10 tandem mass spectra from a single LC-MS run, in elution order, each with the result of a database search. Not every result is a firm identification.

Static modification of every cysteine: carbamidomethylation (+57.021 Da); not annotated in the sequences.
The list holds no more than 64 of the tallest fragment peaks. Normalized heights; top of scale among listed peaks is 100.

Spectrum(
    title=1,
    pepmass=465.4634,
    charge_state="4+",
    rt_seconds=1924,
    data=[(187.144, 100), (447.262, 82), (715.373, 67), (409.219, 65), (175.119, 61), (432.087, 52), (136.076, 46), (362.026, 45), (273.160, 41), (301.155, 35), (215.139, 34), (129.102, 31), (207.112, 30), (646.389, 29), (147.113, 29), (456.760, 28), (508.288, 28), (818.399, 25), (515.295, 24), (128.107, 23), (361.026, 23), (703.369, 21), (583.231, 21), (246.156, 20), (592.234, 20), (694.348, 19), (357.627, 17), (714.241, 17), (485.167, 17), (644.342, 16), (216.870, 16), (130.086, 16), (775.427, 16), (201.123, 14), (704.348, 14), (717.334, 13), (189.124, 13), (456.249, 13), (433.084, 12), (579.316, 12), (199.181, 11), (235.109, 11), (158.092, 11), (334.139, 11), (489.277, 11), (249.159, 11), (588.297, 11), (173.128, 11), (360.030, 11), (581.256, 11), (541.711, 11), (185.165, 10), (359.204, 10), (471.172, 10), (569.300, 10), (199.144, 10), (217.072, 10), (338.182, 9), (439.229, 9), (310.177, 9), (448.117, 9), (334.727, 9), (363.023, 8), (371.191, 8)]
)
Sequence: HN(deam)NCM(ox)ASHLTPAVYAR
P(correct): 50%
Other contenders: HNN(deam)CM(ox)ASHLTPAVYAR (prob. 25%); HN(deam)NCMASH(ox)LTPAVYAR (prob. 10%); H(ox)N(deam)NCMASHLTPAVYAR (prob. 10%)
The peaks do not settle the modification site.
Annotated peaks under the best match:
409.219  y3
175.119  y1
136.076  Y immonium
508.288  y4
583.231  b10-H2O++
246.156  y2
592.234  b10++
485.167  b8++
158.092  y1-NH3
541.711  b9++
338.182  internal SHL
439.229  internal SHLT

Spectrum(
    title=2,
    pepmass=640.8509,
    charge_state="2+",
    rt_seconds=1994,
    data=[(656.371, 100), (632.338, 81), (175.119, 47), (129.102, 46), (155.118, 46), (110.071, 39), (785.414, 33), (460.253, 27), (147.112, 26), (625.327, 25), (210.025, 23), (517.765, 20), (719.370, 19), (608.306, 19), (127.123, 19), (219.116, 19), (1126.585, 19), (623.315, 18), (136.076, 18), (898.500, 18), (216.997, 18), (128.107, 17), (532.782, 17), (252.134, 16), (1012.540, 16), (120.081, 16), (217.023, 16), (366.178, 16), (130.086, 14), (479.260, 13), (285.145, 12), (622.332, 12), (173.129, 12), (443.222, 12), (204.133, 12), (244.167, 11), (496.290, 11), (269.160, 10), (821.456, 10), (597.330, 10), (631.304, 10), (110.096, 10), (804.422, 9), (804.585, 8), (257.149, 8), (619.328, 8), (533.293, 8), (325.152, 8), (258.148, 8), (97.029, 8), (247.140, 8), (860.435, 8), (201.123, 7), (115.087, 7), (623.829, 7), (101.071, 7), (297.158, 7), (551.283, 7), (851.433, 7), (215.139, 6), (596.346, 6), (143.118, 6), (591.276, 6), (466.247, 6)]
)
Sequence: (+26)-KNNLEPVPSTR
P(correct): 90%
Other contenders: nothing close
Annotated peaks:
656.371  y6
632.338  precursor-NH3++
175.119  y1
155.118  b1
785.414  y7
460.253  y4
625.327  b5
608.306  b5-NH3
127.123  a1
1126.585  y10
898.500  y8
252.134  b2-NH3
1012.540  y9
366.178  b3-NH3
479.260  b4-NH3
443.222  y4-NH3
496.290  b4
269.160  b2
821.456  b7
597.330  a5
804.422  b7-NH3

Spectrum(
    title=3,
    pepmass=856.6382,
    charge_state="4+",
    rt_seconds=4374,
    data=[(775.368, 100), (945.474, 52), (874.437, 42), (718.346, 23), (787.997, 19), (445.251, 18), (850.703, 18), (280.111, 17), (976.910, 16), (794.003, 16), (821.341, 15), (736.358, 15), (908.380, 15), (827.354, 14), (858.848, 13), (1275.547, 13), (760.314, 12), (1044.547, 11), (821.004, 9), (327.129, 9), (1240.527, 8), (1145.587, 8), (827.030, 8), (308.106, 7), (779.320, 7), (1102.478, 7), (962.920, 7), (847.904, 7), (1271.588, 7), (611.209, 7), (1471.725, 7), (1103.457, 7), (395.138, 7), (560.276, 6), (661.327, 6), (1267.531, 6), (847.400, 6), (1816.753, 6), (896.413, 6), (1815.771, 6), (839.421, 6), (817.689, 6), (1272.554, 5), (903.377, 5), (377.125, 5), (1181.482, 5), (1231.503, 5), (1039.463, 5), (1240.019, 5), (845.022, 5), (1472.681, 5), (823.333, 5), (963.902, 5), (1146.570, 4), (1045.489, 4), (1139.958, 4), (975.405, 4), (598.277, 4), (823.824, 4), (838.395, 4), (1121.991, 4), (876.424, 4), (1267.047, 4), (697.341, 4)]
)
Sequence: CFSIDNPGYEPEVVAVHPGGDTVAVGGTDGNVR with a potassium ion in place of a proton (+37.956 Da) (unlocalised)
P(correct): 40%
Other contenders: nothing close
Annotated peaks:
775.368  y8
945.474  y10
874.437  y9
718.346  y7
445.251  y4
280.111  a2
976.910  b17++
736.358  y16++
1275.547  b24++
1044.547  y11
327.129  internal PGGD
1240.527  b23++ iso1
1145.587  y12
308.106  b2
1471.725  y16
395.138  b3
560.276  y5
661.327  y6
1815.771  b16
377.125  b3-H2O
1181.482  b22-H2O++
1231.503  b23-NH3++
1039.463  y31+++
1240.019  b23++
1139.958  b21++
1267.047  b24-NH3++

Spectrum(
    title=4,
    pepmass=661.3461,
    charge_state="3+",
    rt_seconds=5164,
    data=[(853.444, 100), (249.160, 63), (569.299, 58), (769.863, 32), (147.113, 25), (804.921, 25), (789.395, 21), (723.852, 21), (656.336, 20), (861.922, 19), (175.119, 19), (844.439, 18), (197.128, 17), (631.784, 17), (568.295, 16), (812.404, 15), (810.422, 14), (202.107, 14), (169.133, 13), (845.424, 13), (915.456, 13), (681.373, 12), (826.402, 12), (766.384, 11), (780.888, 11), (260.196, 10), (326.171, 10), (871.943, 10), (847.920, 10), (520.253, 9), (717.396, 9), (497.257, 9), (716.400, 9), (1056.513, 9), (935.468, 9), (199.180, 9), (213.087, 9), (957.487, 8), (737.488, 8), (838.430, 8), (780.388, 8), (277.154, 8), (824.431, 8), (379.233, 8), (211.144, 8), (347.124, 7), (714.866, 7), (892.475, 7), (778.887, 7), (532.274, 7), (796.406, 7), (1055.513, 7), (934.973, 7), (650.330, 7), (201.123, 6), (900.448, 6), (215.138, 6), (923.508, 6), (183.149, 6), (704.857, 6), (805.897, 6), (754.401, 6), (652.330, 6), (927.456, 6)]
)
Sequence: LYPSLANIQEVSANIAIK with a calcium ion in place of two protons (+37.947 Da) (unlocalised)
P(correct): 30%
Other contenders: nothing close
Annotated peaks:
853.444  y16++
249.160  a2
569.299  y16+++
147.113  y1
804.921  y15++
844.439  y16-H2O++
260.196  y2
935.468  y17++ iso1
277.154  b2
796.406  y15-NH3++
934.973  y17++
704.857  y13++

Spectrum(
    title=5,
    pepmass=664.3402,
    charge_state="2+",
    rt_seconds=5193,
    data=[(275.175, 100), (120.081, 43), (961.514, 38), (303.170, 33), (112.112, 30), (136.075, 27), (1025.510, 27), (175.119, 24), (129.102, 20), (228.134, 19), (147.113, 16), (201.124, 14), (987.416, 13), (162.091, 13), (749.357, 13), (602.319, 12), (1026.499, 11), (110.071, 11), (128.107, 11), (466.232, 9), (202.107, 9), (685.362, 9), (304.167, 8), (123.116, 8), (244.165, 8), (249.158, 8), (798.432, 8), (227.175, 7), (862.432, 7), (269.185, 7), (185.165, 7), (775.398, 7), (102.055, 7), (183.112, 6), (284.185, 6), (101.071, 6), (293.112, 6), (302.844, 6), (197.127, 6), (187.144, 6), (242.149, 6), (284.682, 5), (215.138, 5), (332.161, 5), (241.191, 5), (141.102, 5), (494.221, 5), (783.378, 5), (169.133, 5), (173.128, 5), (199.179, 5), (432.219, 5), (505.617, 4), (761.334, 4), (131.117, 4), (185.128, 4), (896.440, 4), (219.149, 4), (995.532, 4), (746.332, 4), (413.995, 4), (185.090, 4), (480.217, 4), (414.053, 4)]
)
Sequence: (+26)-YIYIM(ox)GIQER
P(correct): 85%
Other contenders: nothing close
Annotated peaks:
275.175  a2
961.514  y8-CH4SO
303.170  b2
136.075  Y immonium
1025.510  y8
175.119  y1
162.091  a1
749.357  y6
602.319  y5
466.232  b3
685.362  y6-CH4SO
304.167  y2
862.432  y7
102.055  E immonium
101.071  Q immonium
783.378  b6
432.219  y3

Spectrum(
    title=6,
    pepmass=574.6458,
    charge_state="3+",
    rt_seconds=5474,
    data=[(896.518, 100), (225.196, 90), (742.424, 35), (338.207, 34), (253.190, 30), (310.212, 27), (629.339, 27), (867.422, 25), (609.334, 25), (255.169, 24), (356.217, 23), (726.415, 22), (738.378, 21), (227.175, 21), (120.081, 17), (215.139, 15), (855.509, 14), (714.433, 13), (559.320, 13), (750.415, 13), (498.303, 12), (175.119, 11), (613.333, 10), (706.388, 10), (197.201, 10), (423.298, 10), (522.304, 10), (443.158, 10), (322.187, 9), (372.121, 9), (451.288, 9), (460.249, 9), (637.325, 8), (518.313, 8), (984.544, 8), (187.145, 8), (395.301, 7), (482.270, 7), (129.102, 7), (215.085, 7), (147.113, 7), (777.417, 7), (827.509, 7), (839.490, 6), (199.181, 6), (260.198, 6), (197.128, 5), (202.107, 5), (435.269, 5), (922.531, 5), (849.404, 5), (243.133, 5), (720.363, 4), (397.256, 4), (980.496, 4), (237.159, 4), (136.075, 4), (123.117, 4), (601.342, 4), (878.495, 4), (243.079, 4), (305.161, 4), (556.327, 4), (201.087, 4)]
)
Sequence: (+26)-RGELFLLEESSIFR
P(correct): 60%
Other contenders: nothing close
Annotated peaks:
742.424  b6
338.207  internal LLE-H2O
629.339  b5
867.422  y7
609.334  y5
356.217  internal LLE
738.378  y6
120.081  F immonium
855.509  b7
714.433  a6
175.119  y1
522.304  y4
322.187  y2
984.544  b8
482.270  b4
827.509  a7
435.269  y3
849.404  y7-H2O
720.363  y6-H2O
980.496  y8
601.342  a5
305.161  y2-NH3

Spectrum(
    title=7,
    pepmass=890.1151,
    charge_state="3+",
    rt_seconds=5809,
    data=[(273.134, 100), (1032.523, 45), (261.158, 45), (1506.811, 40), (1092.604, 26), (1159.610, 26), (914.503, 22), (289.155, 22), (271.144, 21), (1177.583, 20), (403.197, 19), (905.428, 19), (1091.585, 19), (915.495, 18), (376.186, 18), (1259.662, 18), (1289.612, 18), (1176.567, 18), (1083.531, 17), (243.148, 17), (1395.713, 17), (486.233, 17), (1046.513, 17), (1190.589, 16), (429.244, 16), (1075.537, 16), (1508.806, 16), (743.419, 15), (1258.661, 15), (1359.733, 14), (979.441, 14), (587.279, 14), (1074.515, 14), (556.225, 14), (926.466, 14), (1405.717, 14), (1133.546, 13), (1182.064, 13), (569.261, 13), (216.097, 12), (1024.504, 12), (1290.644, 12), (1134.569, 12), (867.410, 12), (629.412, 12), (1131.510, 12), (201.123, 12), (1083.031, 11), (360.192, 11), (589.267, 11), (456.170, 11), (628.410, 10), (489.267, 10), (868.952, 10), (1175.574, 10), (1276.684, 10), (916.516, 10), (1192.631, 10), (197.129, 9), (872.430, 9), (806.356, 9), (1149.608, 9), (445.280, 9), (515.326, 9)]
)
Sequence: (ac)-VFNTTPDDLDLHVIYDVSHNIAK
P(correct): 70%
Other contenders: nothing close
Annotated peaks:
1032.523  y18++
261.158  a2
1159.610  y10
289.155  b2
271.144  b2-H2O
403.197  b3
1259.662  y11 iso1
1083.531  y19++ iso1
1395.713  y12
486.233  b4-H2O
1046.513  y9
1190.589  y21++
1508.806  y13
1258.661  y11
587.279  b5-H2O
1074.515  y19-NH3++
556.225  internal PDDLD
926.466  y16++
1133.546  y20++
1182.064  y21-NH3++
201.123  y2-NH3
1083.031  y19++
868.952  y15++
445.280  y4

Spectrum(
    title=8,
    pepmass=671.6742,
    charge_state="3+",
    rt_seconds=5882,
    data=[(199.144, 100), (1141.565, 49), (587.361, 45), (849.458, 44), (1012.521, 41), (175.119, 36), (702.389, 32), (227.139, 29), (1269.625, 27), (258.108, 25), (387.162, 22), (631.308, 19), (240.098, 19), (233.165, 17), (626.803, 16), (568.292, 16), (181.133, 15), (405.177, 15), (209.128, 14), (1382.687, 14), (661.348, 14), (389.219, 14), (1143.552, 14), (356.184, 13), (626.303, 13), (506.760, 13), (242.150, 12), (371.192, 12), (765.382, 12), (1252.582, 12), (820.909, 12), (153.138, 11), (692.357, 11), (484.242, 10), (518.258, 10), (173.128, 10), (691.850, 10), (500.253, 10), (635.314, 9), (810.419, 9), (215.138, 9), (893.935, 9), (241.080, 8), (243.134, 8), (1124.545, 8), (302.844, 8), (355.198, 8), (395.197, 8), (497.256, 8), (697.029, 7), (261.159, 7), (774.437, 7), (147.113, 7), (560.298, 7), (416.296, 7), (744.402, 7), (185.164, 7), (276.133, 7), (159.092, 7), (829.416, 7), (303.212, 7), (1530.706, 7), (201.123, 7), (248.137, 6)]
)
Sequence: (ac)-ALEQFLQEYFDGNLKR
P(correct): 85%
Other contenders: nothing close
Annotated peaks:
199.144  a2
1141.565  y9
587.361  y5
849.458  y7
1012.521  y8
175.119  y1
702.389  y6
227.139  b2
1269.625  y10
258.108  internal EQ
631.308  b5
240.098  internal EQ-H2O
233.165  internal FL-CO
626.803  y10-NH3++
405.177  internal EQF
209.128  b2-H2O
1382.687  y11
389.219  internal QFL
356.184  b3
626.303  y10-H2O++
506.760  y8++
242.150  internal LQ
371.192  internal LEQ
765.382  y12++
1252.582  y10-NH3
820.909  y13-NH3++
692.357  y11++ iso1
484.242  b4
518.258  internal LEQF
691.850  y11++
635.314  y10++
215.138  internal LE-CO
893.935  y14++
243.134  internal LE
1124.545  y9-NH3
261.159  internal FL
416.296  y3
744.402  b6
276.133  internal QF
829.416  y13++
303.212  y2
248.137  internal QF-CO

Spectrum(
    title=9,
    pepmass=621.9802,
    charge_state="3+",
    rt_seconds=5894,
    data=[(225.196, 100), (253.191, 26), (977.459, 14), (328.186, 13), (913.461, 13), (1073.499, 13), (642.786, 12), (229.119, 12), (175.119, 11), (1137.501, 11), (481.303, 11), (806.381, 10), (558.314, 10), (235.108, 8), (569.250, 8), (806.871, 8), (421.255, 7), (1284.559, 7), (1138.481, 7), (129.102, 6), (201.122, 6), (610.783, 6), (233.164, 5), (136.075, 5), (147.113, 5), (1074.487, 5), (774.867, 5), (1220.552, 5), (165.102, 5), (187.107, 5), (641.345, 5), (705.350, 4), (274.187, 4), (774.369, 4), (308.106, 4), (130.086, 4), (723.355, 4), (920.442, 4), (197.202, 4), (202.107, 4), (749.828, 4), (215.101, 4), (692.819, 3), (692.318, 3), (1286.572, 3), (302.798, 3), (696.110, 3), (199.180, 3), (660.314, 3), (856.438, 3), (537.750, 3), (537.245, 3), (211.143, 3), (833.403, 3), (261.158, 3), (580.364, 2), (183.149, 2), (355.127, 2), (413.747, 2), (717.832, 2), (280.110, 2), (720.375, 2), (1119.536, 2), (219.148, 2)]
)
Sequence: (+26)-LILDVFCGSQM(ox)HFVR
P(correct): 85%
Other contenders: nothing close
Annotated peaks:
225.196  a2
253.191  b2
977.459  y8
328.186  internal LDV
913.461  y8-CH4SO
1073.499  y9-CH4SO
642.786  y10++
229.119  internal LD
175.119  y1
1137.501  y9
481.303  b4
806.381  y13++
558.314  y4
569.250  y9++
421.255  y3
1284.559  y10
201.122  internal LD-CO
610.783  y10-CH4SO++
774.867  y13-CH4SO++ iso1
187.107  internal DV-CO
705.350  y5
274.187  y2
774.369  y13-CH4SO++
308.106  internal FC
920.442  y7
749.828  y12++
215.101  internal DV
692.819  y11++ iso1
692.318  y11++
660.314  y11-CH4SO++
856.438  y7-CH4SO
833.403  y6
580.364  b5
717.832  y12-CH4SO++
280.110  internal FC-CO

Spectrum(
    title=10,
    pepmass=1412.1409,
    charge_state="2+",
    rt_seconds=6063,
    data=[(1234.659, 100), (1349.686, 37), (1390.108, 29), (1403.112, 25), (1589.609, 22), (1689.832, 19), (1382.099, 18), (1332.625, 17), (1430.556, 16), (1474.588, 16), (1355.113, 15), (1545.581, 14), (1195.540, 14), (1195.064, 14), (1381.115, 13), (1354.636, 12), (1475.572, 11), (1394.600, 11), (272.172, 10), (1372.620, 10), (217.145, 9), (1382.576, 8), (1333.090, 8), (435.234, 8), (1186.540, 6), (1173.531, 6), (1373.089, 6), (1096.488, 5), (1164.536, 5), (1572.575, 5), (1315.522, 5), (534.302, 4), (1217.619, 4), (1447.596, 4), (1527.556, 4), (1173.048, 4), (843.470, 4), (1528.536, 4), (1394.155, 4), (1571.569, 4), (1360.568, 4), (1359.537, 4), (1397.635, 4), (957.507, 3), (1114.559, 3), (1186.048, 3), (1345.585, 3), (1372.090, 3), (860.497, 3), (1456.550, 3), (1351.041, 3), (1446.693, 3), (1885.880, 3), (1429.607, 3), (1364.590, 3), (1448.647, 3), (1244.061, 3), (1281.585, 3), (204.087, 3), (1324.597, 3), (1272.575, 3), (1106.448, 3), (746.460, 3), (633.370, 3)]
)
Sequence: no peptide assigned

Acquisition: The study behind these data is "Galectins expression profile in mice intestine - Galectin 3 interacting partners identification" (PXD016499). Sample origin: Mus musculus. The study asks whether glycolipid- and galectin-driven (GL-Lect) endocytosis operates in mouse intestinal enterocytes. Galectins in jejunum enterocyte lysates were enriched with lactose beads and identified by MS. His-tagged galectin-3 bound to jejunum (versus PBS alone) was pulled down with Ni-NTA to identify its binding partners. Sample details: strain: C57BL/6; material: jejunum enterocytes. The digesting enzyme was trypsin. Fragmentation by HCD.